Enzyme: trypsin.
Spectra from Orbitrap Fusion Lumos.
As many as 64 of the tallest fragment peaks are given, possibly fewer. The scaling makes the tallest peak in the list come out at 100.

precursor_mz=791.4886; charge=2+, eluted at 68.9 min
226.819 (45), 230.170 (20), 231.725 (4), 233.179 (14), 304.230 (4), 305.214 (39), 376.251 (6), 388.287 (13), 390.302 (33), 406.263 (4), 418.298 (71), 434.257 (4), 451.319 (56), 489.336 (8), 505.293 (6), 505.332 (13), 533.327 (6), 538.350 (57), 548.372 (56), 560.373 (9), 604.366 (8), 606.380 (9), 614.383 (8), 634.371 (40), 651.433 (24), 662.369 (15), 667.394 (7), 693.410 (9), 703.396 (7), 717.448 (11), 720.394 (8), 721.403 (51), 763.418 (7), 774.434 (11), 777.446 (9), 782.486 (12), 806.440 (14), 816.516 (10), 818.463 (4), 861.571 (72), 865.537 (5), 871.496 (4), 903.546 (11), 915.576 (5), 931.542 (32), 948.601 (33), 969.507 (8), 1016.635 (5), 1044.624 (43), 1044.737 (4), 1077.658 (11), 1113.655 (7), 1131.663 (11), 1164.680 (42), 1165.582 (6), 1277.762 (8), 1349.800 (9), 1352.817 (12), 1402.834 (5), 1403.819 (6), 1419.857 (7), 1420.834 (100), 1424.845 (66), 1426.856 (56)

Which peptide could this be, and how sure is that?
(tmtpro)-ISESPLLSK(tmtpro) (0.99)

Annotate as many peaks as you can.
305.214 (intact tag), 390.302 (a1+), 418.298 (b1+), 451.319 (y1+), 505.332 (b2+), 538.350 (y2+), 606.380 (a3+), 634.371 (b3+), 651.433 (y3+), 693.410 (a4+), 703.396 (b4-H2O+), 721.403 (b4+), 782.486 (precursor-H2O++), 818.463 (b5+), 861.571 (y5+), 903.546 (a6+), 931.542 (b6+), 948.601 (y6+), 1016.635 (a7+), 1044.624 (b7+), 1077.658 (y7+), 1113.655 (b8-H2O+), 1131.663 (b8+), 1164.680 (y8+)

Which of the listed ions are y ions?
y1, y2, y3, y5, y6, y7 and y8.

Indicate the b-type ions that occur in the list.
b1, b2, b3, b4, b5, b6, b7 and b8.

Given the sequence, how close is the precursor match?
By calculation the m/z is 791.4890, which means an error of -0.5 ppm.

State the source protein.
Adventurous gliding motility protein X (aglX, Q6MRA9), residues 106 to 114.